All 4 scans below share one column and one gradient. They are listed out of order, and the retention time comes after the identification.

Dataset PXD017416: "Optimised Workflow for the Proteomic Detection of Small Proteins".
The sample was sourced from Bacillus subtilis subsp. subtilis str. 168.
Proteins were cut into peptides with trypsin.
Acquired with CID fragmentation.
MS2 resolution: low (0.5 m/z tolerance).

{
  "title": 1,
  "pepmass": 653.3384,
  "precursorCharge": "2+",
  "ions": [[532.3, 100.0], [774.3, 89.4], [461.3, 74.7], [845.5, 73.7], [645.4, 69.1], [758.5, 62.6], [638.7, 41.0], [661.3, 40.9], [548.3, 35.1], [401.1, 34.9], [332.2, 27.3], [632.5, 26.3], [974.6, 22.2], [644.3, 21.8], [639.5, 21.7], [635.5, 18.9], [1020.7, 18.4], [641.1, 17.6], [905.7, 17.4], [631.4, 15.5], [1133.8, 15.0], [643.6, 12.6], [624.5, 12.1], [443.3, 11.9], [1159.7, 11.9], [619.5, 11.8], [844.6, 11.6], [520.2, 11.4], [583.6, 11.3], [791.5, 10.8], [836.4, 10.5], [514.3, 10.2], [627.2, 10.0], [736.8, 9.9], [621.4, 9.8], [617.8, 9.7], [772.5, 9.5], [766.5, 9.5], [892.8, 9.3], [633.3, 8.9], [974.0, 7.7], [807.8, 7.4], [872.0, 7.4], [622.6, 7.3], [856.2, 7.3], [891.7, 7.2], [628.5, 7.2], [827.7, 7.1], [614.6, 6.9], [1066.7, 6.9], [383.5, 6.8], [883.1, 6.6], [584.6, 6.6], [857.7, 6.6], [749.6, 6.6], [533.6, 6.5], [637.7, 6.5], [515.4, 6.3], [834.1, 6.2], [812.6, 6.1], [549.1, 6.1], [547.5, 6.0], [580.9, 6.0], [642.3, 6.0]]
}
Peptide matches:
#1 (+43.01)-ELDFLLAENAK 90%
Ion assignments:
ion	m/z
y3	332.2
b3	401.1
y4-H2O	443.3
y4	461.3
y5-H2O	514.3
a4	520.2
y5	532.3
b4	548.3
b4 isotope	549.1
y6-NH3	628.5
parent-H2O 2+	644.3
y6	645.4
b5	661.3
y7	758.5
b6	774.3
b7	845.5
y8	905.7
b8	974.6
y9	1020.7
y10	1133.8
b10	1159.7
Eluted at 139.5 min

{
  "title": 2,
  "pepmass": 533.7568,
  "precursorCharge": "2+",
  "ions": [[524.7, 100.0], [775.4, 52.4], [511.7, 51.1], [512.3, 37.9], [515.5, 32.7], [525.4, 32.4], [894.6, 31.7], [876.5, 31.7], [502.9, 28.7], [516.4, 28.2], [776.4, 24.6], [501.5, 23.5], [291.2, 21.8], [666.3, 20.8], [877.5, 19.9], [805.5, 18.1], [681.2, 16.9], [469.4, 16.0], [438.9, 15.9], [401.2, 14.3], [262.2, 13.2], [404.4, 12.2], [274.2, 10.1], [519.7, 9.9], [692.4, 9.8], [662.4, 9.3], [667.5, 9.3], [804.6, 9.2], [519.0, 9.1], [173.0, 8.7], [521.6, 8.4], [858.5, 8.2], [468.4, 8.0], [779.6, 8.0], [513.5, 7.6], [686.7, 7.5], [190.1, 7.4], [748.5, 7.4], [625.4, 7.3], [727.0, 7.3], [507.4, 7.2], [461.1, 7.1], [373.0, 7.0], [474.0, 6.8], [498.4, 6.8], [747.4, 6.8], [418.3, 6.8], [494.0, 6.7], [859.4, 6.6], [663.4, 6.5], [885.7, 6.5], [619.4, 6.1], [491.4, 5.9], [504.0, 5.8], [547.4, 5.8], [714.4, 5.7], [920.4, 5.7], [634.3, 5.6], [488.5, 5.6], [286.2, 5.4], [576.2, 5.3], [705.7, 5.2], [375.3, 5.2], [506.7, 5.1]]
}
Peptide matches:
#1 (+43.01)-EDLQYLDK 90%
Ion assignments:
ion	m/z
b1	173.0
y2	262.2
y3	375.3
b3	401.2
parent-H2O 2+	524.7
y5	666.3
y5 isotope	667.5
b5	692.4
y6	779.6
b6	805.5
y7	894.6
b7	920.4
Eluted at 77.9 min

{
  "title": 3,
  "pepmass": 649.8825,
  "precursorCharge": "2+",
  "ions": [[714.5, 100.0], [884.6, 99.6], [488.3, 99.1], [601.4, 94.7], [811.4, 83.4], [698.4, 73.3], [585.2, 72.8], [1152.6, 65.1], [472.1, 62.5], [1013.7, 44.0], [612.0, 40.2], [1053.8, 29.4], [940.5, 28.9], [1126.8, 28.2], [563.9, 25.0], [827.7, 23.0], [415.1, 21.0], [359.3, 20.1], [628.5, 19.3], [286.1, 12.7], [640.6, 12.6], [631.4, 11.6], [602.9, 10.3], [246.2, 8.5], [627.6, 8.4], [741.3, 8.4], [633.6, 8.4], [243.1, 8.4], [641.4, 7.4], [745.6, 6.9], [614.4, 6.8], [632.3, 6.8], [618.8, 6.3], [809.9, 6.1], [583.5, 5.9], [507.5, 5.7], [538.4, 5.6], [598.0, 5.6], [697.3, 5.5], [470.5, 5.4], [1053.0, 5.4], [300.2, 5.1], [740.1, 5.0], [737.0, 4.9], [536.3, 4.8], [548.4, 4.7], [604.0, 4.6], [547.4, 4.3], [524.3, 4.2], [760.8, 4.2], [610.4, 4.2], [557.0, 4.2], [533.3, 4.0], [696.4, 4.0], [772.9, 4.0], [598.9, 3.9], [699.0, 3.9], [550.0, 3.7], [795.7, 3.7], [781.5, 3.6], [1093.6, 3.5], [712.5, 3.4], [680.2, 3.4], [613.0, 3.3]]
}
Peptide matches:
#1 (+43.01)-EIEGLIIEIVK 90%
Ion assignments:
ion	m/z
y2	246.2
b2	286.1
y3	359.3
b3	415.1
b4	472.1
y4	488.3
y9 2+	507.5
y10 2+	563.9
b5	585.2
y5	601.4
y6-H2O	696.4
b6	698.4
y6	714.5
b7	811.4
y7	827.7
y8	884.6
b8	940.5
y9	1013.7
b9	1053.8
y10	1126.8
b10	1152.6
Eluted at 154.3 min

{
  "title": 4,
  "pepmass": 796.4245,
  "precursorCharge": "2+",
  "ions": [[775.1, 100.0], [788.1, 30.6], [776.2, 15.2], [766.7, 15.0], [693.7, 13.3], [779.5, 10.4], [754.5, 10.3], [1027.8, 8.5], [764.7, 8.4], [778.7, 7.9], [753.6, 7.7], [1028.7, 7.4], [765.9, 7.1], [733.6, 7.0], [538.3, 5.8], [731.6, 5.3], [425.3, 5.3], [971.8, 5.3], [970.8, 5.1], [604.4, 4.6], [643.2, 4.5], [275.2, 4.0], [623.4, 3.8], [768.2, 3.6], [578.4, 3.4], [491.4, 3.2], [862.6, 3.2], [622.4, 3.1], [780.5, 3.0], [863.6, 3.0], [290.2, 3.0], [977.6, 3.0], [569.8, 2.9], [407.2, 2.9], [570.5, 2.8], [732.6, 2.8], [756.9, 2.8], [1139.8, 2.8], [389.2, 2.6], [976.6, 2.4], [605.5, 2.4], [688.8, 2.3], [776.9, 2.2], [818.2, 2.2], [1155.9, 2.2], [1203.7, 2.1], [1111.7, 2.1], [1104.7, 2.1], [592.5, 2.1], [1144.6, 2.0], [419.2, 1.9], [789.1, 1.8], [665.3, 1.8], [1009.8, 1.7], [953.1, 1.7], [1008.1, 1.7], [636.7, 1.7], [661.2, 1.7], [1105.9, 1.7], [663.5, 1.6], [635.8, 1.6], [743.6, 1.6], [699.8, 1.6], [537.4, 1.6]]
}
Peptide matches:
#1 (+43.01)-YTEQGPVGLLTDKK 85%
Ion assignments:
ion	m/z
y2	275.2
b2-H2O	290.2
y4	491.4
y11 2+	578.4
b5	622.4
y13 2+	693.7
y10	1027.8
y11	1155.9
Eluted at 92.5 min